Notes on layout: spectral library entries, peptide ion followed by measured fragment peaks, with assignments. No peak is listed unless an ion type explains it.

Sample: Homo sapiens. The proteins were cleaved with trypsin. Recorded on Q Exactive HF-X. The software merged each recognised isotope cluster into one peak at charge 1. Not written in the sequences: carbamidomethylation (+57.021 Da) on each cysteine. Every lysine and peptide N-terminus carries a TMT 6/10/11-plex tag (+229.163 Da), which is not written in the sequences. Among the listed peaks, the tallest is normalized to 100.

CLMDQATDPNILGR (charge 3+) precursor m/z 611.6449
{101.071, 8} = immonium Q; {104.053, 13} = immonium M; {158.093, 4} = y_1-NH3; {175.119, 12} = y_1;
{212.103, 23} = PN internal; {230.171, 20} = cleaved tag; {232.141, 10} = y_2; {244.093, 7} = DQ internal;
{247.075, 6} = MD internal; {325.188, 12} = PNI internal; {345.225, 12} = y_3; {362.207, 6} = a_1;
{390.202, 35} = b_1; {458.310, 9} = y_4; {475.291, 9} = a_2; {503.286, 58} = b_2;
{555.326, 4} = y_5-NH3; {572.353, 12} = y_5; {606.332, 4} = a_3; {634.326, 31} = b_3;
{669.406, 100} = y_6; {749.354, 46} = b_4; {784.434, 5} = y_7; {849.418, 4} = a_5;
{877.413, 6} = b_5; {885.480, 6} = y_8
Probability correct: 99%